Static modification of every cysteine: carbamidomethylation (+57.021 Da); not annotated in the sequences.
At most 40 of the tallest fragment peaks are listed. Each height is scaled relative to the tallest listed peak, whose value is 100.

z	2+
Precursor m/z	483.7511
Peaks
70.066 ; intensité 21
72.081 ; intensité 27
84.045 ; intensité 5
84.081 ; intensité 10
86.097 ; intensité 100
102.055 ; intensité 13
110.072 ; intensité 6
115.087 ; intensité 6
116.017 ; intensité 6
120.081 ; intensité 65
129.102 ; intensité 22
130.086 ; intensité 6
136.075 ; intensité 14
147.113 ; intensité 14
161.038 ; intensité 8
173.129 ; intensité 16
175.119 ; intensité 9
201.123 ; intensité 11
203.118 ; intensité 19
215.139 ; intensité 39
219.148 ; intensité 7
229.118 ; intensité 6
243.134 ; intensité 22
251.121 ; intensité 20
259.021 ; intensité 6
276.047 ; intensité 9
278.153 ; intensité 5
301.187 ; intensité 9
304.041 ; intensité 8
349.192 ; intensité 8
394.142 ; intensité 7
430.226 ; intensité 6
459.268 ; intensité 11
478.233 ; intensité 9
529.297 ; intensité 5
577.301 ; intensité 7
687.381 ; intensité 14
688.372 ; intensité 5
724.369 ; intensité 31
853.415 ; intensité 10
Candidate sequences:
  LEFVEAMK (confident)
Modified residues: none
Calculated monoisotopic mass: 965.4892 Da
Precursor mass error: -1.6 ppm
Bond coverage: 7 of 7
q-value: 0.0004
Interpreted peaks: 147.113 (y1) | 278.153 (y2) | 349.192 (y3) | 478.233 (y4) | 577.301 (y5) | 724.369 (y6) | 853.415 (y7) | 243.134 (b2) | 129.102 (y1-H2O) | 130.086 (y1-NH3) | 215.139 (a2) | 201.123 (int. VE-CO) | 229.118 (int. VE) | 72.081 (Imm-V) | 84.045 (Imm-E-H2O) | 84.081 (Imm-K-NH3) | 86.097 (Imm-L/I) | 102.055 (Imm-E) | 120.081 (Imm-F)

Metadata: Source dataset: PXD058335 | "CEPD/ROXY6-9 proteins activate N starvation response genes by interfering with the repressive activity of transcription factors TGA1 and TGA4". Source organism: Arabidopsis thaliana. Experimental condition: strain: Col-0; material: root; treatment: biotin 150 µM, 1 h; extract: streptavidin pull-down of biotinylated proteins. The digestion used trypsin. Spectrometer: Q Exactive HF. Where isotope peaks gave a fragment's charge, it was converted to its singly charged m/z.